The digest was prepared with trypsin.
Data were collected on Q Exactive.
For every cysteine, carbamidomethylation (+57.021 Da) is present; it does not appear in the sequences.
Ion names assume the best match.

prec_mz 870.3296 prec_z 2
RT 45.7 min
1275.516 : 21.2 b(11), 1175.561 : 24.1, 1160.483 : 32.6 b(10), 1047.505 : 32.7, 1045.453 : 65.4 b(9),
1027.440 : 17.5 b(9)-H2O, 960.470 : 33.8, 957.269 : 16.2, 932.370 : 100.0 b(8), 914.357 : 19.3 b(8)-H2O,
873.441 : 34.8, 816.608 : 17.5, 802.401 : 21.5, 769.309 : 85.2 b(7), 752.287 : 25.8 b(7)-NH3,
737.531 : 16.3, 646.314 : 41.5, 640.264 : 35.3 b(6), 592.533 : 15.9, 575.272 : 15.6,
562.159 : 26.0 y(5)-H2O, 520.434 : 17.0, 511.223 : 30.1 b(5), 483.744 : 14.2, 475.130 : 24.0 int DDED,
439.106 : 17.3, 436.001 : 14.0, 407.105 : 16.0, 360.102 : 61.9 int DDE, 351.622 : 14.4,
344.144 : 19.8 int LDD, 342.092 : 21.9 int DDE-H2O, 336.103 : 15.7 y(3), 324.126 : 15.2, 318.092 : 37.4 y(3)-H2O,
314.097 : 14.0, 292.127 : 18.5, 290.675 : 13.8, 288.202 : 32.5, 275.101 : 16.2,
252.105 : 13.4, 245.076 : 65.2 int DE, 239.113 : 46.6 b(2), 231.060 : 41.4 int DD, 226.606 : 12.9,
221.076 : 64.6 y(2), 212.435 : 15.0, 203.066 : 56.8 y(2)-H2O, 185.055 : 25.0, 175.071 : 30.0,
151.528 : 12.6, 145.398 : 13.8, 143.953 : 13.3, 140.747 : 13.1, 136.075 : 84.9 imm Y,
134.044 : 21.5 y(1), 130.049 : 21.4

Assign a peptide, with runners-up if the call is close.
  THSNAEEYLDDEDSD - 99%

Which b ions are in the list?
b2, b5, b6, b7, b8, b9, b10 and b11.

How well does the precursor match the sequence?
+0.3 ppm, based on a calculated m/z of 870.3294.